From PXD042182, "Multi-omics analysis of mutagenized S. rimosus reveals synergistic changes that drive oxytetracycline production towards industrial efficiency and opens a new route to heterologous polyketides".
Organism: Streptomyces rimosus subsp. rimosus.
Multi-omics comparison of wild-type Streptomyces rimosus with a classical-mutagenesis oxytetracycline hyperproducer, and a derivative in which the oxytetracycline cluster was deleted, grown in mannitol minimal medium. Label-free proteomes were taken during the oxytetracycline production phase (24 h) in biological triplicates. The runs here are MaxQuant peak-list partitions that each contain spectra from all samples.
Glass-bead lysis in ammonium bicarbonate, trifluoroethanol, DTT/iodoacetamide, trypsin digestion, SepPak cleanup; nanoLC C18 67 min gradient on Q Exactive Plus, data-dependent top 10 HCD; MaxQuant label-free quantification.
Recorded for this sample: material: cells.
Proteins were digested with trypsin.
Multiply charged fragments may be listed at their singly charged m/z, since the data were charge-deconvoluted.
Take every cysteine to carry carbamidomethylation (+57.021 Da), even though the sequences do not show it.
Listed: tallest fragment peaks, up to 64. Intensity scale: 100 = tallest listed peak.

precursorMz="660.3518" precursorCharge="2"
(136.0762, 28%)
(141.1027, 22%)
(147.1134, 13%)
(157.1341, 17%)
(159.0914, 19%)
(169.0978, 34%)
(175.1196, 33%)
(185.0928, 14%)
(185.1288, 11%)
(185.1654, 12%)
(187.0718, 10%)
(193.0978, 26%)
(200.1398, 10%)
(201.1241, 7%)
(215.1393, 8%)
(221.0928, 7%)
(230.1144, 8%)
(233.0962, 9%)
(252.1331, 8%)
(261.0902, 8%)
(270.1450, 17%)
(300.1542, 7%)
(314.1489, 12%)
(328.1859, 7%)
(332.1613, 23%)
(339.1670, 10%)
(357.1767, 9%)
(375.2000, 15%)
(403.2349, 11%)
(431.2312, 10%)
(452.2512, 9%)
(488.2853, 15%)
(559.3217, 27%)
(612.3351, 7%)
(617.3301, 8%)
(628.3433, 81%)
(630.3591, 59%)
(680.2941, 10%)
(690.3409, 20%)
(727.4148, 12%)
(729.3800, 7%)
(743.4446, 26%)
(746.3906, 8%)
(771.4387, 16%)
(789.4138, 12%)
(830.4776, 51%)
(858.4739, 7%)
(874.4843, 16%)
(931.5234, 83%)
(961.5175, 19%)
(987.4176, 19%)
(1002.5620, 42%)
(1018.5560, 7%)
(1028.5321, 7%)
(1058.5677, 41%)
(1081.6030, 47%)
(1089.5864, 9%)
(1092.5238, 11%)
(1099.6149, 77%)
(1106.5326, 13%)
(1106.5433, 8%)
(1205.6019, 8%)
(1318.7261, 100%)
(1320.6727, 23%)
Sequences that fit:
1. GYPATSLAAIAER, 99%
Formula: C58H94N16O19
Monoisotopic mass: 1318.6881 Da
Share of listed intensity explained: 51%
Backbone bonds with an ion: 10 of 12
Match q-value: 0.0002
Taxon: Streptomyces rimosus
Measured neutral mass: 1318.689 Da
Stretches of unproven order: G1-Y2, A11-E12
Ions assigned:
- 136.0762: immonium Y
- 141.1027: PA-CO internal
- 157.1341: LA-CO internal
- 169.0978: PA internal
- 175.1196: y1
- 185.1288: LA internal
- 193.0978: a2
- 201.1241: SL internal
- 221.0928: b2
- 252.1331: PAT-H2O internal
- 270.1450: PAT internal
- 332.1613: YPA internal
- 357.1767: PATS internal
- 375.2000: y3
- 488.2853: y4
- 559.3217: y5
- 630.3591: y6
- 743.4446: y7
- 830.4776: y8
- 931.5234: y9
- 1002.5620: y10
- 1081.6030: y11-H2O
- 1099.6149: y11